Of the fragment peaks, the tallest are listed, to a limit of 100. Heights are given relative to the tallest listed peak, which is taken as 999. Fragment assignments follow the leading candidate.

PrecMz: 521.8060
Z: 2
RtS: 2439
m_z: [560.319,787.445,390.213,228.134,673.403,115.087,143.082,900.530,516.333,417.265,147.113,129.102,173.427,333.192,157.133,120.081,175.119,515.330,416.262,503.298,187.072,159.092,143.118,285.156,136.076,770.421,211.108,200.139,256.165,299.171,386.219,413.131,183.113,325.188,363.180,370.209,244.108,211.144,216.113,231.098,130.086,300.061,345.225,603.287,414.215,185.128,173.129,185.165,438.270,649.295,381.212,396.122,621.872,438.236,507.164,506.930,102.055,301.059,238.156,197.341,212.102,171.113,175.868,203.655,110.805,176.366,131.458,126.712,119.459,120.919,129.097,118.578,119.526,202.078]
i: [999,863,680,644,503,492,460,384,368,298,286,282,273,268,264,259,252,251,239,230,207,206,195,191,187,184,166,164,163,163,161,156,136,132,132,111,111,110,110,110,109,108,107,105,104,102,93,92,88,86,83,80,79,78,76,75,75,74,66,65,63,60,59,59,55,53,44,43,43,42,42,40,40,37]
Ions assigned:
a2: 115.09
y1-H2O: 129.10
y1-NH3: 130.09
b2: 143.08
internal IG-CO: 143.12
y1: 147.11
internal AL-CO: 157.13
W immonium: 159.09
internal IG: 171.11
internal AL: 185.13
internal LN-CO: 200.14
internal GW-CO: 216.11
internal LN: 228.13
b3-H2O: 238.16
internal GW: 244.11
b3: 256.17
internal NIG: 285.16
internal ALN: 299.17
y2: 333.19
b4: 370.21
y3: 390.21
internal GIGW: 414.22
y4: 503.30
y5: 560.32
y6: 673.40
y7-NH3: 770.42
y7: 787.45
y8: 900.53
Top hit: AALNIGIGWK, probability 0.99
Modifications: none | Calculated monoisotopic mass: 1041.5971 Da | Mass error: +0.3 ppm | Explained intensity: 61% | Backbone bonds with an ion: 8 of 9 | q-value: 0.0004 | Neutral mass: 1041.597 Da

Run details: Enzyme used for proteolysis: trypsin. Instrument used: Orbitrap Fusion. Fragmentation used: HCD.